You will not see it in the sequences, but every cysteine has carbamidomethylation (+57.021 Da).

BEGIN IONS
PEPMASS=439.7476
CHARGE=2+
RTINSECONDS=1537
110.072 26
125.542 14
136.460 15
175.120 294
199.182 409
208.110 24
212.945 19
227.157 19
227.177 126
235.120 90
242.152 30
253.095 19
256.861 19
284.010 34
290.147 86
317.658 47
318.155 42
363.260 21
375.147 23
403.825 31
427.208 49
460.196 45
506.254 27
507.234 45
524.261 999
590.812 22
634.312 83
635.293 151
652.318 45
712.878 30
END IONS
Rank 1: LLQPHDR (50%); LIQPHDR (50%)
Mass alone cannot separate the I and L versions.
Measured neutral mass: 877.481 Da
What each peak is for the first candidate: 175.120 [y1], 290.147 [y2], 427.208 [y3], 524.261 [y4], 652.318 [y5], 227.177 [b2], 506.254 [y4-H2O], 507.234 [y4-NH3], 634.312 [y5-H2O], 635.293 [y5-NH3], 317.658 [y5-H2O^2], 199.182 [a2], 235.120 [PH internal], 242.152 [LQ internal], 253.095 [HD internal], 110.072 [imm. H]

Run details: organism=Homo sapiens. Method used for fragmentation: HCD.